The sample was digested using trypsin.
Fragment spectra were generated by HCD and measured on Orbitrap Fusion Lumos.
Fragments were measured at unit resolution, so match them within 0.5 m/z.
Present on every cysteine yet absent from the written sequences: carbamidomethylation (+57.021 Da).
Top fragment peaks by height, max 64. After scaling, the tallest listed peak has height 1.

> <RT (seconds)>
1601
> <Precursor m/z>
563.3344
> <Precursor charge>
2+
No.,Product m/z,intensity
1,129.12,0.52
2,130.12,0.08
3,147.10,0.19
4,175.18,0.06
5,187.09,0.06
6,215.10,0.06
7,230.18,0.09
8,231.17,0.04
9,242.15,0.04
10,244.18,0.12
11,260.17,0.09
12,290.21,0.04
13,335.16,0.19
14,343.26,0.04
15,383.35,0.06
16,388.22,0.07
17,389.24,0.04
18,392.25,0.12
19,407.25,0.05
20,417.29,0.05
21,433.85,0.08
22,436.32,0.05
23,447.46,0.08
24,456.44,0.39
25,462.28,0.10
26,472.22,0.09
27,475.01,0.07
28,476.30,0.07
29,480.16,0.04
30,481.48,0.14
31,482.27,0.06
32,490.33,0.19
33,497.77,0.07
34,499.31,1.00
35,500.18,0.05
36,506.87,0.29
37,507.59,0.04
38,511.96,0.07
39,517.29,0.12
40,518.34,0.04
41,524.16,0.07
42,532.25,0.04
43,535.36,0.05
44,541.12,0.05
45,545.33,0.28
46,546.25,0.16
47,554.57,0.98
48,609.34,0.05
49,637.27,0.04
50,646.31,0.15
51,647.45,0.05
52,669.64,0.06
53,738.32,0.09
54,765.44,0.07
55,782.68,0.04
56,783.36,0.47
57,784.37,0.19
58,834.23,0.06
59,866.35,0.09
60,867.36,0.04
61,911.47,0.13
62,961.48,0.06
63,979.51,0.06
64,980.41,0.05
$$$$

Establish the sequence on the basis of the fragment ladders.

The precursor has m/z 563.3344 and charge 2+, which gives a neutral mass of 1124.654 Da.

From the C-terminus, the y series, with water plus one proton (19.018) as its origin:
y1 147.10: +128.08 = K/Q
y2 260.17: +113.07 = L/I
y3 388.22: +128.05 = K/Q
y4 517.29: +129.07 = E
y5 646.31: +129.02 = E
y6 783.36: +137.05 = H
y7 911.47: +128.11 = K/Q
From the last y ion to the intact peptide (MH+): 214.19 = possibly D + V, or L/I + T

b series, read from the N-terminus, beginning at a proton (1.007):
b2 215.10: +214.09 = possibly D + V, or L/I + T
b3 343.26: +128.16 = K/Q
b4 480.16: +136.90 = H
b5 609.34: +129.18 = E
b6 738.32: +128.98 = E
b7 866.35: +128.03 = K/Q
b8 979.51: +113.16 = L/I
MH+ - H2O - last b ion: 128.14 = K/Q

From these steps alone: [214.09 Da](K/Q)HEE(K/Q)L(K/Q). Any L could be I.

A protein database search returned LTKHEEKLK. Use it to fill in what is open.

The gap of 214.09 is LT, calculated 214.132.
Total: 1124.655 Da calculated, 1124.654 Da from the precursor.

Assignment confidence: 99%
Peak labels: 129.12 [y1-H2O]; 147.10 [y1]; 187.09 [a2]; 215.10 [b2]; 242.15 [y2-H2O]; 260.17 [y2]; 343.26 [b3]; 388.22 [y3]; 392.25 [y6++]; 447.46 [y7-H2O++]; 456.44 [y7++]; 462.28 [b4-H2O]; 480.16 [b4]; 490.33 [b8++]; 499.31 [y4-H2O]; 506.87 [y8++]; 517.29 [y4]; 518.34 [y4 isotope]; 554.57 [p-H2O++]; 609.34 [b5]; 646.31 [y5]; 647.45 [y5 isotope]; 738.32 [b6]; 765.44 [y6-H2O]; 783.36 [y6]; 784.37 [y6 isotope]; 866.35 [b7]; 867.36 [b7 isotope]; 911.47 [y7]; 961.48 [b8-H2O]; 979.51 [b8]; 980.41 [b8 isotope]